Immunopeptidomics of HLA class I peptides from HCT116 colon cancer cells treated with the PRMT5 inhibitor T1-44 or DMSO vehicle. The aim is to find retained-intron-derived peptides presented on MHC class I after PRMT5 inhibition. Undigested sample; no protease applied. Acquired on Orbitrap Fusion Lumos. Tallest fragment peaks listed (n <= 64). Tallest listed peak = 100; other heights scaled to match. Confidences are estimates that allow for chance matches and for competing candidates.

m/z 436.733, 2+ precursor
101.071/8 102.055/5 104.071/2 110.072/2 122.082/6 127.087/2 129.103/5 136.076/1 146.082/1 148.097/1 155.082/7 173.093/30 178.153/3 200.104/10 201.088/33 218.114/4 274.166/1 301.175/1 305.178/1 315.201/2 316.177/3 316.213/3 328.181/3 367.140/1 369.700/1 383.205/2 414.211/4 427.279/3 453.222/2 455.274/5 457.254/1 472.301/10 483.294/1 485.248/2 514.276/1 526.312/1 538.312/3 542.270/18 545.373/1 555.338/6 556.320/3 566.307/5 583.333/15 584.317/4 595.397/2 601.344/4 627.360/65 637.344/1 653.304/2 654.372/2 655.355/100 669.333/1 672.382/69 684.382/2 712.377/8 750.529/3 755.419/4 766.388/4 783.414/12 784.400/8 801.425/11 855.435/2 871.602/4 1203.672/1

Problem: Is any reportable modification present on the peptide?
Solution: No reportable modification.

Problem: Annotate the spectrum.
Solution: 101.071 = imm Q | 102.055 = imm E | 173.093 = a2+ | 200.104 = y2-H2O+ | 201.088 = b2+ | 218.114 = y2+ | 328.181 = b7++ | 383.205 = b8-H2O++ | 414.211 = b4+ | 457.254 = a5+ | 485.248 = b5+ | 514.276 = a6+ | 542.270 = b6+ | 627.360 = a7+ | 637.344 = b7-H2O+ | 655.355 = b7+ | 672.382 = y7+ | 755.419 = a8+ | 766.388 = b8-NH3+ | 783.414 = b8+ | 784.400 = y8-NH3+ | 801.425 = y8+

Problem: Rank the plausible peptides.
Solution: AEGRAGLQA
Probability: 99%

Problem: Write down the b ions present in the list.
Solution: b2, b4, b5, b6, b7 and b8.

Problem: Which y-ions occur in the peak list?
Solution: y2, y7 and y8.

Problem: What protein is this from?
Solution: Serine/threonine-protein kinase MRCK gamma (CDC42BPG, Q6DT37), residues 499 to 507.